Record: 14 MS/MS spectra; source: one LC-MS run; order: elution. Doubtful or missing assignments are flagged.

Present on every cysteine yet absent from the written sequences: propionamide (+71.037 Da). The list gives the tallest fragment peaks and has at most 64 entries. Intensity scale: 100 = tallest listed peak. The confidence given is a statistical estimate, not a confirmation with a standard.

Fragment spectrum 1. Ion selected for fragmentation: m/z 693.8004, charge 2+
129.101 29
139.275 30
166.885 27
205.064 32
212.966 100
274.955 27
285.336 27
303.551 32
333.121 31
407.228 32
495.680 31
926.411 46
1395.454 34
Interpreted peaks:
926.411  y_8+
205.064  b_2+ +M[Oxidation]G
333.121  b_3+ +Q
129.101  y_1-H2O+
ID: M[Oxidation]GQQGQTQDYSK (90%)
Modified residues: oxidation on M1; Mass error: -1.4 ppm; Share of listed intensity explained: 29%; Bonds covered: 3 of 11; Neutral mass: 1385.586 Da

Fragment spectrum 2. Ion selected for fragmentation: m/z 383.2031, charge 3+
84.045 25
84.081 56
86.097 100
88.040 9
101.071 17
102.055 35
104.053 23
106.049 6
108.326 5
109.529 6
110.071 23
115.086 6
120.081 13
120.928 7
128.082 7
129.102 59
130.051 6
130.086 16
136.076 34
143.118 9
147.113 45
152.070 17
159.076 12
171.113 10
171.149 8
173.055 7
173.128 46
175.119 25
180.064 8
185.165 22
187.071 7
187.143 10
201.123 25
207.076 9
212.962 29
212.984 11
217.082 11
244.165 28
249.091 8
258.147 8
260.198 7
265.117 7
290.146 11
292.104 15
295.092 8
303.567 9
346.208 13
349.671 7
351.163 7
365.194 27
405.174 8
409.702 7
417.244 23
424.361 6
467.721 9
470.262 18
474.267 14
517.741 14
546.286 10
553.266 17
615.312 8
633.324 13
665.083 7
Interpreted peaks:
147.113  y_1+ +K
346.208  y_3+ +AQ
417.244  y_4+ +A
546.286  y_5+ +E
633.324  y_6+ +S
201.123  b_2+ +TV
129.102  y_1-H2O+
130.086  y_1-NH3+
258.147  y_2-NH3+
615.312  y_6-H2O+
173.128  a_2+
84.045  imm. E-H2O
84.081  imm. K-NH3
101.071  imm. Q
102.055  imm. E
ID: TVVAGSSEAAQK (99%)
Modified residues: none; Mass error: -0.5 ppm; Share of listed intensity explained: 37%; Bonds covered: 6 of 11; Neutral mass: 1146.587 Da

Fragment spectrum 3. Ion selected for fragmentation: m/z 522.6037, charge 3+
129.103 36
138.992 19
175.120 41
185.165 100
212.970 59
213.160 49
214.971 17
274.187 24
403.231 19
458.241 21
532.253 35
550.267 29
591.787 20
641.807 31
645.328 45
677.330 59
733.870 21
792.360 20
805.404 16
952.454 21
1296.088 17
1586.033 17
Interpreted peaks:
952.454  y_8+
641.807  y_11++ +TTQ
677.330  y_12++ +A
733.870  y_13++ +L
213.160  b_2+ +VL
129.103  y_1-H2O+
645.328  y_12-CH4SO++
185.165  a_2+
ID: VLATTQM[Oxidation]QSTDARK (90%)
Modified residues: oxidation on M7; Mass error: +0.9 ppm; Share of listed intensity explained: 51%; Bonds covered: 4 of 13; Neutral mass: 1564.789 Da

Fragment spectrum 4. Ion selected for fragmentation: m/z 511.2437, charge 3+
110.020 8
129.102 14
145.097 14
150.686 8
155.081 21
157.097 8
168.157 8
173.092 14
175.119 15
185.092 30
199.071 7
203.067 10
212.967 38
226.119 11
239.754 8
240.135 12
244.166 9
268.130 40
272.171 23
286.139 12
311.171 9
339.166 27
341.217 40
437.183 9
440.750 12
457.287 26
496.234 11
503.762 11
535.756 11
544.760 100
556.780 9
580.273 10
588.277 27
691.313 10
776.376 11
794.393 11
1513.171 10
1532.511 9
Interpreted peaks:
175.119  y_1+ +R
272.171  y_2+ +P
457.287  y_4+ +GK
776.376  y_7+ +GM[Oxidation]D
496.234  y_10++ +GAS
544.760  y_11++ +P
588.277  y_12++ +S
185.092  b_2+ +[Acetyl]-AA
286.139  b_3+ +T
535.756  y_11-H2O++
268.130  b_3-H2O+
339.166  b_4-H2O+
580.273  b_7-H2O+
157.097  a_2+
145.097  internal AT-CO
155.081  internal PG
173.092  internal AT
226.119  internal PGA
ID: [Acetyl]-AATASPGASGM[Oxidation]DGKPR (99%)
Modified residues: acetylation on the N-terminus and oxidation on M11; Mass error: -0.3 ppm; Share of listed intensity explained: 62%; Bonds covered: 9 of 15; Neutral mass: 1530.709 Da

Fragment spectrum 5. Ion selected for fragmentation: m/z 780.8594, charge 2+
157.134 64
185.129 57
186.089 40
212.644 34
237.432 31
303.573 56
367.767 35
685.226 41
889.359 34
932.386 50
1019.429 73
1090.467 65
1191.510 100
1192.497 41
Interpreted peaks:
932.386  y_9+
1019.429  y_10+ +S
1090.467  y_11+ +A
1191.510  y_12+ +T
185.129  b_2+ +AL
157.134  a_2+
186.089  internal GQ
ID: ALGQTASDNSGPEDAK (90%)
Modified residues: none; Mass error: -1.3 ppm; Share of listed intensity explained: 62%; Bonds covered: 5 of 15; Neutral mass: 1559.704 Da

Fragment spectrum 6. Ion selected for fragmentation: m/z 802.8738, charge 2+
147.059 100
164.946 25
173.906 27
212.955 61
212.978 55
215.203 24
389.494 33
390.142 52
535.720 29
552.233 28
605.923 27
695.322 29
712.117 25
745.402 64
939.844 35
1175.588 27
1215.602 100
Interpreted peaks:
745.402  y_7+
1215.602  y_11+
695.322  y_12++ +C
390.142  b_3+ +TNC
ID: TNCPACQGPLTETK (60%)
Neutral mass: 1603.733 Da

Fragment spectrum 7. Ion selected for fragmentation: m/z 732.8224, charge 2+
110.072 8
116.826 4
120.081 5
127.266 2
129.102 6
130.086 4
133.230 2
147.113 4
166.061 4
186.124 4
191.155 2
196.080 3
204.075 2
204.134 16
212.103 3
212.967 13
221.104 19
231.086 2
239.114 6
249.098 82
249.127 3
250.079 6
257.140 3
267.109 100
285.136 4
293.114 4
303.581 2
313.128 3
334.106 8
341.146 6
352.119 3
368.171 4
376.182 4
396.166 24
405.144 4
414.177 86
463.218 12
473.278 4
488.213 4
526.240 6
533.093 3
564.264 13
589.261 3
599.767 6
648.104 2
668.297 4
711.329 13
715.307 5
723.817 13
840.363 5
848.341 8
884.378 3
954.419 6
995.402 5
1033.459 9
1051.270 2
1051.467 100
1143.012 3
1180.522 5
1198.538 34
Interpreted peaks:
147.113  y_1+ +K
204.134  y_2+ +G
376.182  y_4+ +GD
463.218  y_5+ +S
564.264  y_6+ +T
711.329  y_7+ +F
840.363  y_8+ +E
954.419  y_9+ +N
1051.467  y_10+ +P
526.240  y_10++
1198.538  y_11+ +F
599.767  y_11++
668.297  y_12++ +H
267.109  b_2+ +EH
414.177  b_3+ +F
129.102  y_1-H2O+
130.086  y_1-NH3+
186.124  y_2-H2O+
1033.459  y_10-H2O+
1180.522  y_11-H2O+
249.098  b_2-H2O+
396.166  b_3-H2O+
239.114  a_2+
723.817  p-H2O++
212.103  internal PN
257.140  internal HF-CO
285.136  internal HF
341.146  internal PNE
488.213  internal FPNE
589.261  internal PNEFT
110.072  imm. H
120.081  imm. F
ID: EHFPNEFTSGDGK (99%)
Modified residues: none; Mass error: -1.0 ppm; Share of listed intensity explained: 83%; Bonds covered: 11 of 12; Neutral mass: 1463.630 Da

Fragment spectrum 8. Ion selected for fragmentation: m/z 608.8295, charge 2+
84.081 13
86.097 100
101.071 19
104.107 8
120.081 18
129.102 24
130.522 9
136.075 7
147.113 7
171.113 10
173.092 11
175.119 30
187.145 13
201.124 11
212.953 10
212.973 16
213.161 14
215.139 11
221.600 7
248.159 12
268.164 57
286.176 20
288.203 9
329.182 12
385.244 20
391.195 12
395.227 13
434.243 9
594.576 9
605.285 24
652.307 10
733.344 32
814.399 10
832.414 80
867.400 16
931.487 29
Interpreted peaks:
175.119  y_1+ +R
605.285  y_5+
733.344  y_6+ +Q
832.414  y_7+ +V
931.487  y_8+ +V
173.092  b_2+ +AT
286.176  b_3+ +L
385.244  b_4+ +V
814.399  y_7-H2O+
268.164  b_3-H2O+
187.145  internal TL-CO
213.161  internal LV
215.139  internal TL
86.097  imm. L/I
101.071  imm. Q
ID: ATLVVQSEVDR (99%)
Modified residues: none; Mass error: -1.2 ppm; Share of listed intensity explained: 66%; Bonds covered: 6 of 10; Neutral mass: 1215.644 Da

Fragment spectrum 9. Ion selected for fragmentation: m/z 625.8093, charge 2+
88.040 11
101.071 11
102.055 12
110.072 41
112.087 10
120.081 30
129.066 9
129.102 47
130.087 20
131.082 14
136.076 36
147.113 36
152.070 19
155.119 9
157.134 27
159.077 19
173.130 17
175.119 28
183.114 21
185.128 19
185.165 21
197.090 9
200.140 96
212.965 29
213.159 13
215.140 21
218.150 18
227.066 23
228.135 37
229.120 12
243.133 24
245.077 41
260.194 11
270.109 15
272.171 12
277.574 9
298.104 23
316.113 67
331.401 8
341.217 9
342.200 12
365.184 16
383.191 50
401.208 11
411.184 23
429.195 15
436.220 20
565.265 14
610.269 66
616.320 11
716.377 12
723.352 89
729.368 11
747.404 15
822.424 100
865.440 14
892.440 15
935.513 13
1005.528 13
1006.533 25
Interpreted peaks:
147.113  y_1+ +K
218.150  y_2+ +A
436.220  y_4+ +SM
610.269  y_5+ +C
723.352  y_6+ +L
822.424  y_7+ +V
935.513  y_8+ +I
1006.533  y_9+ +A
245.077  b_2+ +ED
316.113  b_3+ +A
429.195  b_4+ +I
129.102  y_1-H2O+
130.087  y_1-NH3+
200.140  y_2-H2O+
227.066  b_2-H2O+
298.104  b_3-H2O+
411.184  b_4-H2O+
102.055  a_1+
88.040  imm. D
ID: EDAIVLCSMAK (99%)
Modified residues: only the fixed ones; Mass error: -0.5 ppm; Share of listed intensity explained: 50%; Bonds covered: 8 of 10; Neutral mass: 1249.604 Da

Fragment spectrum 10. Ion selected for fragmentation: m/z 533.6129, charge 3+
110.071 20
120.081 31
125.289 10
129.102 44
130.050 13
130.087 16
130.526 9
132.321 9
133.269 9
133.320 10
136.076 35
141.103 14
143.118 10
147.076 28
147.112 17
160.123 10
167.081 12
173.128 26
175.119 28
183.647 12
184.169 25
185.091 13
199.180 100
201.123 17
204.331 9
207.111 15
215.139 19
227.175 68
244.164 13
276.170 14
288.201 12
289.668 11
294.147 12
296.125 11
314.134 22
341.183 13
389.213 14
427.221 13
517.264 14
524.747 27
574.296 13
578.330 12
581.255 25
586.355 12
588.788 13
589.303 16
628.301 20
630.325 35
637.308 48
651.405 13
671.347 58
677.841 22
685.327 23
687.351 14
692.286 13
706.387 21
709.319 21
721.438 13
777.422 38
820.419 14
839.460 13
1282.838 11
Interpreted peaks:
147.112  y_1+ +K
294.147  y_2+ +M[Oxidation]
581.255  y_5+ +SAE
709.319  y_6+ +Q
578.330  b_6+
706.387  b_7+ +Q
777.422  b_8+ +A
129.102  y_1-H2O+
130.087  y_1-NH3+
692.286  y_6-NH3+
ID: VPGPVQQALQSAEM[Oxidation]K (90%)
Modified residues: oxidation on M14; Mass error: +2.2 ppm; Share of listed intensity explained: 17%; Bonds covered: 7 of 14; Neutral mass: 1597.817 Da

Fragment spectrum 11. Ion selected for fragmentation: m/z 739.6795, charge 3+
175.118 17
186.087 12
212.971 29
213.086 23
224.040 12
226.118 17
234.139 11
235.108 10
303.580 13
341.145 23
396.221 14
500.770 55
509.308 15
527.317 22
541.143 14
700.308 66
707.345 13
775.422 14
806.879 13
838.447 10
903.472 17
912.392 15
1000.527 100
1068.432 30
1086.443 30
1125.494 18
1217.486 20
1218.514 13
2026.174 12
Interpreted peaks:
775.422  y_7+
903.472  y_8+ +Q
1000.527  y_9+ +P
500.770  y_9++
700.308  b_5+
912.392  b_7+ +PD
1086.443  b_9+ +SS
1217.486  b_10+ +M
1068.432  b_9-H2O+
213.086  internal PD
226.118  internal PQ
341.145  internal QPD
ID: [Acetyl]-M[Oxidation]ERPQPDSSMPQDLSEALK (90%)
Modified residues: acetylation on the N-terminus and oxidation on M1; Mass error: +3.5 ppm; Share of listed intensity explained: 62%; Bonds covered: 6 of 18; Neutral mass: 2216.017 Da

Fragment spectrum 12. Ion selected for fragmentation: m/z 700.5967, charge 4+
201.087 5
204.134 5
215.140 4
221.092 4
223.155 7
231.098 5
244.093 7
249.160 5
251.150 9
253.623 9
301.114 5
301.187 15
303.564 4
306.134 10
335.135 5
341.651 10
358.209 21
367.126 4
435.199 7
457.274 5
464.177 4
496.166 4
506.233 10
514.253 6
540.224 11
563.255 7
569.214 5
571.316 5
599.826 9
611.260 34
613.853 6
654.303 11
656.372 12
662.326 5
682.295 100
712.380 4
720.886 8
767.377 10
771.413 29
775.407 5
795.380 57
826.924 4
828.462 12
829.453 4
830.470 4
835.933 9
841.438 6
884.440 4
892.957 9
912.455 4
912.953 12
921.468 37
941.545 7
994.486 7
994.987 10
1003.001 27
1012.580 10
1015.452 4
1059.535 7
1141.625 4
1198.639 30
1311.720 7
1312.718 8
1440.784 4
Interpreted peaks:
204.134  y_2+ +GK
301.187  y_3+ +P
358.209  y_4+ +G
457.274  y_5+ +V
571.316  y_6+ +N
828.462  y_8+ +KE
941.545  y_9+ +L
1012.580  y_10+ +A
1141.625  y_11+ +E
1198.639  y_12+ +G
599.826  y_12++
1311.720  y_13+ +I
656.372  y_13++
1440.784  y_14+ +E
720.886  y_14++
771.413  y_15++ +T
835.933  y_16++ +E
892.957  y_17++ +N
921.468  y_18++ +G
1003.001  y_19++ +Y
1059.535  y_20++ +I
251.150  b_2+ +HI
540.224  b_4+ +DC
611.260  b_5+ +A
306.134  b_5++
682.295  b_6+ +A
341.651  b_6++
795.380  b_7+ +I
1015.452  b_9+ +YG
712.380  y_14-NH3++
826.924  y_16-H2O++
884.440  y_17-NH3++
912.455  y_18-H2O++
912.953  y_18-NH3++
994.486  y_19-NH3++
223.155  a_2+
654.303  a_6+
201.087  internal EA
221.092  internal YG
231.098  internal ET
244.093  internal NE
301.114  internal GNE
335.135  internal YGN
464.177  internal YGNE
994.987  y_19-NH3++ iso1
1312.718  y_13+ iso1
ID: HIDCAAIYGNETEIGEALKENVGPGK (99%)
Modified residues: only the fixed ones; Mass error: +1.1 ppm; Share of listed intensity explained: 85%; Bonds covered: 21 of 25; Neutral mass: 2798.358 Da

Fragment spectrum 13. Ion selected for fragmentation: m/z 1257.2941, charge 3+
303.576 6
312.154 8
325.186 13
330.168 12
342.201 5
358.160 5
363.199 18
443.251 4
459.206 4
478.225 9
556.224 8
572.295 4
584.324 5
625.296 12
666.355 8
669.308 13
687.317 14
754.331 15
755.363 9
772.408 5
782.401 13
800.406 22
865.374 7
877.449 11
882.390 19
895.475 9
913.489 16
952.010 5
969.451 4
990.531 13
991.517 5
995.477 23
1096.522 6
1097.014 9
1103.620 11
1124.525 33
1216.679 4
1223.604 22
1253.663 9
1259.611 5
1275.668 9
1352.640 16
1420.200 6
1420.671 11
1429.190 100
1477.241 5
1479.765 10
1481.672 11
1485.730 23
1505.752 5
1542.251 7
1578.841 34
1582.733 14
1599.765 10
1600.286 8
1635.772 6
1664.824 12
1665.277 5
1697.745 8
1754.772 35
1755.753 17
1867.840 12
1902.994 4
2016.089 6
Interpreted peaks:
363.199  y_3+ +STR
478.225  y_4+ +D
625.296  y_5+ +F
754.331  y_6+ +E
882.390  y_7+ +Q
995.477  y_8+ +L
1124.525  y_9+ +E
1223.604  y_10+ +V
1352.640  y_11+ +E
1481.672  y_12+ +E
1582.733  y_13+ +T
1697.745  y_14+ +D
1754.772  y_15+ +G
1867.840  y_16+ +I
1096.522  y_19++ +PNI
1429.190  y_25++
1485.730  y_26++ +L
1542.251  y_27++ +L
1599.765  y_28++ +D
330.168  b_3+ +LSE
443.251  b_4+ +L
572.295  b_5+ +E
687.317  b_6+ +D
800.406  b_7+ +L
913.489  b_8+ +L
1253.663  b_11+ +PSR
1479.765  b_13+ +PE
1578.841  b_14+ +V
895.475  b_16++ +PN
1902.994  b_17+ +I
952.010  b_17++
2016.089  b_18+ +I
865.374  y_7-NH3+
1420.200  y_25-H2O++
1420.671  y_25-NH3++
1477.241  y_26-NH3++
312.154  b_3-H2O+
669.308  b_6-H2O+
782.401  b_7-H2O+
772.408  a_7+
325.186  internal PNI
342.201  internal DLL
358.160  internal LED
459.206  internal SELE
666.355  internal PSRPEV
1097.014  y_19++ iso1
ID: LSELEDLLPSRPEVPNIIGDTEEVELQEFDSTR (99%)
Modified residues: none; Mass error: +0.6 ppm; Share of listed intensity explained: 82%; Bonds covered: 24 of 32; Neutral mass: 3768.860 Da

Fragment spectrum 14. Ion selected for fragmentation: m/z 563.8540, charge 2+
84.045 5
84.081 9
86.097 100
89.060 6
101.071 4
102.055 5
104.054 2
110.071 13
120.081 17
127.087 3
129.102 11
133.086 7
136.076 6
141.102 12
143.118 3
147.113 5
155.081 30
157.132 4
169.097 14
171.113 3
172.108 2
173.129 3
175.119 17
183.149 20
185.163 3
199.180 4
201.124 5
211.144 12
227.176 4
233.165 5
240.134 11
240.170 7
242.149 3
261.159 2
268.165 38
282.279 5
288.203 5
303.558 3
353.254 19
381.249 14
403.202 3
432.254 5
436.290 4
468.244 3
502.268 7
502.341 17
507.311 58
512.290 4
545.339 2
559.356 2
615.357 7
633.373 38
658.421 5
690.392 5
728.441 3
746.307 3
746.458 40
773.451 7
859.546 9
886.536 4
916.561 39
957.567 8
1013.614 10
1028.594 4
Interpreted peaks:
175.119  y_1+ +R
288.203  y_2+ +I
633.373  y_5+ +MTI
746.458  y_6+ +L
859.546  y_7+ +L
916.561  y_8+ +G
1013.614  y_9+ +P
507.311  y_9++
211.144  b_2+ +LP
268.165  b_3+ +G
381.249  b_4+ +L
728.441  y_6-H2O+
183.149  a_2+
240.170  a_3+
353.254  a_4+
127.087  internal PG-CO
143.118  internal GL-CO
155.081  internal PG
171.113  internal GL
199.180  internal LL-CO
227.176  internal LL
512.290  internal PGLLM
86.097  imm. L/I
104.054  imm. M
ID: LPGLLMTIIR (99%)
Modified residues: none; Mass error: -0.8 ppm; Share of listed intensity explained: 66%; Bonds covered: 7 of 9; Neutral mass: 1125.693 Da

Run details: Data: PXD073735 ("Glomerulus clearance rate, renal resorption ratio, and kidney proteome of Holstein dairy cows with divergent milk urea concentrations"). The sample originates from Bos taurus. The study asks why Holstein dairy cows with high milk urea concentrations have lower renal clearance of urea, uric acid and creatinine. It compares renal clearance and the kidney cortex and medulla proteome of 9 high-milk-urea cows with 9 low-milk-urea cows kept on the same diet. Recorded for this sample: strain: German Holstein; material: kidney cortex and medulla; medium: total mixed ration, 15% crude protein. Digestion was done with trypsin. Instrument | Q Exactive HF.